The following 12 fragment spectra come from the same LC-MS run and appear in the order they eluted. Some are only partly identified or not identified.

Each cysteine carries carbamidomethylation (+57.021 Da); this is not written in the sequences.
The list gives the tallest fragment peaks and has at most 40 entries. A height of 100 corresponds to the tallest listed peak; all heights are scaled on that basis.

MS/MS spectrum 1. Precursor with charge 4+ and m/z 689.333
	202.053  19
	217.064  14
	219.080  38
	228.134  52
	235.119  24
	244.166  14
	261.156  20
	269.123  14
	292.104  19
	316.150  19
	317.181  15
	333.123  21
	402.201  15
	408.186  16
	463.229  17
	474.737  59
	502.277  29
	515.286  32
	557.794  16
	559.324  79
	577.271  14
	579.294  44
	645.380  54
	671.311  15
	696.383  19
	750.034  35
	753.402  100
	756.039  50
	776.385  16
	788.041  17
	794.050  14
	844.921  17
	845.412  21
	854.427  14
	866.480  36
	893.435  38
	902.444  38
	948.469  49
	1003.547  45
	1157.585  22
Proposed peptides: none found

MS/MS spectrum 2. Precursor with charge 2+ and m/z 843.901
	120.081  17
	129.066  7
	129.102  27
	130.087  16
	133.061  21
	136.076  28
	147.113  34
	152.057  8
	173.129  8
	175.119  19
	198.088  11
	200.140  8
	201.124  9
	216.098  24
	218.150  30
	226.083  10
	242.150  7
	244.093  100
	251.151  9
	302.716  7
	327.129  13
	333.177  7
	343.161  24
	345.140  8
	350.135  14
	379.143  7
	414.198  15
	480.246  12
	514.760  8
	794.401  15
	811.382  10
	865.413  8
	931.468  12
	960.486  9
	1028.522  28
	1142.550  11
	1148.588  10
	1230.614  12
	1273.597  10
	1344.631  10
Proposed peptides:
1) N[Deamidated]QVAMNPHNTVFDAK | good, 85%
2) NQ[Deamidated]VAMNPHNTVFDAK | speculative, 10%
Too few site-determining ions to place the modification firmly.
Annotation under the best match: 244.093: b2; 147.113: y1; 218.150: y2; 1028.522: y9; 129.102: y1-H2O; 216.098: a2; 343.161: b3; 120.081: F immonium; 130.087: y1-NH3; 414.198: b4; 794.401: y7; 931.468: y8; 480.246: y4; 1142.550: y10; 226.083: b2-H2O; 1273.597: y11; 1344.631: y12; 201.124: y2-NH3; 200.140: y2-H2O; 514.760: y9^2+; 333.177: y3

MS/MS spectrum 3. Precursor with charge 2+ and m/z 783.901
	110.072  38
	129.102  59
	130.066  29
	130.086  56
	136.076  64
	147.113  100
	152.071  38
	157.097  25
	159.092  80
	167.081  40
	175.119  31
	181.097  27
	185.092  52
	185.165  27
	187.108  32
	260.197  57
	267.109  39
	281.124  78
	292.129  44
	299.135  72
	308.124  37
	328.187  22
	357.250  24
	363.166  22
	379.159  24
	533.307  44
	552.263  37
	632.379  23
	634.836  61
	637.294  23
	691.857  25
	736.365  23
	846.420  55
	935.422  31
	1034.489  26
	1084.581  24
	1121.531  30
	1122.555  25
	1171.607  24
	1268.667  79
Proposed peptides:
1) PSNPSSHEVVSWIK | firm, 99%
Annotation: 147.113: y1; 159.092: W immonium; 1268.667: y11; 281.124: b3-H2O; 299.135: b3; 634.836: y11^2+; 129.102: y1-H2O; 260.197: y2; 130.086: y1-NH3; 185.092: b2; 533.307: y4; 167.081: b2-H2O; 267.109: internal HE; 110.072: H immonium; 552.263: b11-H2O^2+; 187.108: internal VS; 935.422: b9; 1121.531: b11; 1034.489: b10; 157.097: a2; 691.857: y12^2+; 1084.581: y9; 379.159: b4-NH3; 1171.607: y10; 637.294: internal PSSHEV; 632.379: y5; 328.187: internal EVV

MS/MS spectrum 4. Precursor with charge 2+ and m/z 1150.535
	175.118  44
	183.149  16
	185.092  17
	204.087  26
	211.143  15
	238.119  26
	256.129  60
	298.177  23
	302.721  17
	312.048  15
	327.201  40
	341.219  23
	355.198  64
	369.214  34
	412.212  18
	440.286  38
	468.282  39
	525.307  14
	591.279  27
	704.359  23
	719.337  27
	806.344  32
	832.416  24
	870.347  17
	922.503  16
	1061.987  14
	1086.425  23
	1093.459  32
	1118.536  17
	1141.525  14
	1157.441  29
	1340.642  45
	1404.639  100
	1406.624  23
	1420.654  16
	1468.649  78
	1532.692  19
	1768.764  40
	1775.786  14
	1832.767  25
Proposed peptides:
1) IPSAVGYQP[Oxidation]TLATDM[Dioxidation]GSMQER | tentative, 40%
2) something unlisted | tentative, 60%
Annotation: 355.198: internal PSAV; 256.129: internal PSA; 175.118: y1; 468.282: b5; 440.286: a5; 369.214: b4; 1157.441: y10; 238.119: internal PSA-H2O; 1832.767: y16; 341.219: a4; 298.177: b3; 1086.425: y9; 870.347: y7; 183.149: a2; 211.143: b2; 525.307: b6; 1775.786: y15; 1141.525: p-H2O^2+

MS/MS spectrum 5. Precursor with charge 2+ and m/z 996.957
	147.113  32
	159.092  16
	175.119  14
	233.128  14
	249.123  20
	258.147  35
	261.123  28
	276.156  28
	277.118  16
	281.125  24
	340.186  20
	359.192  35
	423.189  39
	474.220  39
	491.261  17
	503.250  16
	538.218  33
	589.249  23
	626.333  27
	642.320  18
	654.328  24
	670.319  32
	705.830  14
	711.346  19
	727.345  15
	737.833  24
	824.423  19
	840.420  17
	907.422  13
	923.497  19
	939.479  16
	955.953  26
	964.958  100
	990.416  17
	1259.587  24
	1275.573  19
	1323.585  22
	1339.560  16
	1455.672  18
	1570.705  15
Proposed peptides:
1) YPIEHGIITNW[Oxidation]DDM[Oxidation]EK | speculative, 20%
2) YP[Oxidation]IEHGIITNWDDM[Oxidation]EK | speculative, 10%
3) something unlisted | fair, 70%
Too few site-determining ions to place the modification firmly.
Annotation under the best match: 964.958: p-CH4SO^2+; 423.189: y3; 474.220: y4-CH4SO; 359.192: y3-CH4SO; 258.147: y2-H2O; 538.218: y4; 147.113: y1; 276.156: y2; 261.123: b2; 589.249: y5-CH4SO; 340.186: internal PIE; 923.497: b8; 1455.672: b12; 503.250: b4; 159.092: W immonium; 1570.705: b13; 233.128: a2

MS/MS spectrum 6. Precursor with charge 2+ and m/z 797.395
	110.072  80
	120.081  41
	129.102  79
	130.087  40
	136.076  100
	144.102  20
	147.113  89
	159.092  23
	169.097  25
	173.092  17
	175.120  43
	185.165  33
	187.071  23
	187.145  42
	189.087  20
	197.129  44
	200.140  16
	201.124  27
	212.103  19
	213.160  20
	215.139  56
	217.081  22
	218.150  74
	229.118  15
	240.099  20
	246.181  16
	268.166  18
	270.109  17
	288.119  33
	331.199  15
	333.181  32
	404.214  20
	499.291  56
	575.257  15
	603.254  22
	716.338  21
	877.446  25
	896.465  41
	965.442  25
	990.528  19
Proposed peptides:
1) STYNHLSSWLADAK isolated at M+1 | firm, 99%
Annotation: 136.076: Y immonium; 147.113: y1; 110.072: H immonium; 129.102: y1-H2O; 218.150: y2; 499.291: y5-H2O; 130.087: y1-NH3; 333.181: y3; 201.124: y2-NH3; 877.446: y8; 159.092: W immonium; 187.071: internal AD; 603.254: b5; 716.338: b6; 189.087: b2; 404.214: y4; 990.528: y9; 200.140: y2-H2O; 575.257: a5

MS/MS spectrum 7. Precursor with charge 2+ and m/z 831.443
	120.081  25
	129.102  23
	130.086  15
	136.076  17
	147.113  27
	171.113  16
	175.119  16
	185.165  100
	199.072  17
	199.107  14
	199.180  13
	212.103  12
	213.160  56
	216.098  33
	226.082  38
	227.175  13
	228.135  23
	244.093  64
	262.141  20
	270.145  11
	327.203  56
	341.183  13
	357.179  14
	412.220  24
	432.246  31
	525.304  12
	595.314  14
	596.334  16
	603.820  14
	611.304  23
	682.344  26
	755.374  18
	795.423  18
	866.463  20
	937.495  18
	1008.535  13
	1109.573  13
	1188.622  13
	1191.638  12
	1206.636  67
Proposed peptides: no confident match

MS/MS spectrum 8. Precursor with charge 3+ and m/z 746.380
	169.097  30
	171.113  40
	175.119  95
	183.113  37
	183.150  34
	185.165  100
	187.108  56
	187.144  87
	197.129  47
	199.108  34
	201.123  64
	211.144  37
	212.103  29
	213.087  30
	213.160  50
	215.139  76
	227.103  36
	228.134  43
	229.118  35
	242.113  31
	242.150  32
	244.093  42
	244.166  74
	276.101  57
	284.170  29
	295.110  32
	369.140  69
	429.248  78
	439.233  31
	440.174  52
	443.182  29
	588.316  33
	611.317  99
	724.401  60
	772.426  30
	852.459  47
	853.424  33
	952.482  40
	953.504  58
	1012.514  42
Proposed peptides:
1) LTGTLEGHTGW[Dioxidation]VTQIATYTR | speculative, 35%
2) something unlisted | fair, 65%
Annotation: 611.317: y5; 175.119: y1; 187.144: a2; 215.139: b2; 244.166: a3; 724.401: y6; 953.504: y8; 197.129: b2-H2O; 852.459: y7; 439.233: y3

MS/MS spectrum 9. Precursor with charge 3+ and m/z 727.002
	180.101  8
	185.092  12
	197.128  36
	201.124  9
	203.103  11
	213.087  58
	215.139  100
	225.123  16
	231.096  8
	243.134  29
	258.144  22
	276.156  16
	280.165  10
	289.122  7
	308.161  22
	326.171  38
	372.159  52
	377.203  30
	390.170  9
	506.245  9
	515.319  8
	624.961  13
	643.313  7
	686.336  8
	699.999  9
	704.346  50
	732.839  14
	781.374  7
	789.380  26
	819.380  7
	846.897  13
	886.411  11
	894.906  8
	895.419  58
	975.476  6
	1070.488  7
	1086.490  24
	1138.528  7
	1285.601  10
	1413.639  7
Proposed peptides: unknown

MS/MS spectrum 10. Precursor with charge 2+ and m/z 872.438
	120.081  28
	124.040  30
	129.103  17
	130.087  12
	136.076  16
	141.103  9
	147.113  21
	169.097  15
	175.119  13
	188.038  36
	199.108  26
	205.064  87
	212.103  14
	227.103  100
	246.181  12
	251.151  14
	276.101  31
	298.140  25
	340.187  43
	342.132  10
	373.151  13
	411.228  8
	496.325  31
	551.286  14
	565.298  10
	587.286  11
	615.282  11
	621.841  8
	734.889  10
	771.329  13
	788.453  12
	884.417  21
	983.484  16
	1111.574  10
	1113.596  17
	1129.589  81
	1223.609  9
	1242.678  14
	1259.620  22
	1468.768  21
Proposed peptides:
1) GM[Oxidation]APELP[Oxidation]EDLYHLVK | tentative, 50%
2) GM[Oxidation]APELPEDLYH[Oxidation]LVK | speculative, 5%
3) something unlisted | tentative, 45%
Too few site-determining ions to place the modification firmly.
Annotation under the best match: 227.103: internal PE; 205.064: b2; 1129.589: y9; 340.187: internal PEL; 276.101: b3; 496.325: y4; 199.108: internal PE-CO; 298.140: internal APE; 1468.768: y12; 147.113: y1; 129.103: y1-H2O; 136.076: Y immonium; 169.097: internal AP; 212.103: b3-CH4SO; 251.151: internal HL; 1242.678: y10; 551.286: b6-CH4SO; 771.329: internal P[Oxidation]EDLYH; 373.151: b4; 130.087: y1-NH3; 246.181: y2; 587.286: a6; 615.282: b6; 1111.574: y9-H2O; 734.889: y12^2+; 565.298: y9^2+; 141.103: internal AP-CO; 621.841: y10^2+

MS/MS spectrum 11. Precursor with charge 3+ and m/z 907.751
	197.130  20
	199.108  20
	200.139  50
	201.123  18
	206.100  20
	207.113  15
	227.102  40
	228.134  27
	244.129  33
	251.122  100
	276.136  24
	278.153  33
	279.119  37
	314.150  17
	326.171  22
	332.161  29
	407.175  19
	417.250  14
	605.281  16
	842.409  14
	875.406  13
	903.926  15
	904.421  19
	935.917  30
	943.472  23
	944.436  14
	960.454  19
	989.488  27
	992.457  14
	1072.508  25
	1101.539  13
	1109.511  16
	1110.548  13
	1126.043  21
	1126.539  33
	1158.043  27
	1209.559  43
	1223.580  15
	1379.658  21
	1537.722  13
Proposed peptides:
1) MFQPSFLGM[Oxidation]ESAGIHETSYNSIMK | firm, 99%
Annotation: 251.122: a2; 1209.559: y10; 279.119: b2; 278.153: y2; 1126.539: y21-CH4SO^2+ isotope; 935.917: y17^2+; 332.161: internal PSF; 1158.043: y21^2+; 1072.508: y9; 276.136: internal FQ; 1379.658: y12; 1126.043: y21-CH4SO^2+; 407.175: b3; 904.421: y17-CH4SO^2+ isotope; 201.123: internal SI; 314.150: internal PSF-H2O; 605.281: y10^2+; 1109.511: y20^2+; 903.926: y17-CH4SO^2+; 992.457: y18^2+; 842.409: y7; 1537.722: y14

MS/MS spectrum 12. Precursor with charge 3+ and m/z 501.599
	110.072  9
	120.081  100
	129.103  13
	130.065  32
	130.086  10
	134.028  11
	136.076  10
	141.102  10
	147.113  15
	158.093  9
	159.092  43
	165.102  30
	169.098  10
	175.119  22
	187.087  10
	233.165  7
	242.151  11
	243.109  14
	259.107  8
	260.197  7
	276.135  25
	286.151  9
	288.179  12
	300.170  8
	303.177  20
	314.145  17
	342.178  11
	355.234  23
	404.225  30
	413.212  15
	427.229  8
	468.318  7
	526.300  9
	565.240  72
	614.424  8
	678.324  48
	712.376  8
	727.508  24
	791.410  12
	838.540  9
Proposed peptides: no peptide assigned

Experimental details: Organisms in this study: Caenorhabditis elegans and Homo sapiens. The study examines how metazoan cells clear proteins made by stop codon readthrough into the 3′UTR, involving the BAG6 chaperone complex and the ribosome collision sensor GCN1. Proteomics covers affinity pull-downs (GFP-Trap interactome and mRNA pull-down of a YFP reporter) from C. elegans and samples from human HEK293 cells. The enzyme used for digestion was trypsin. Mass spectrometer: Q Exactive HF. Fragmentation method: HCD.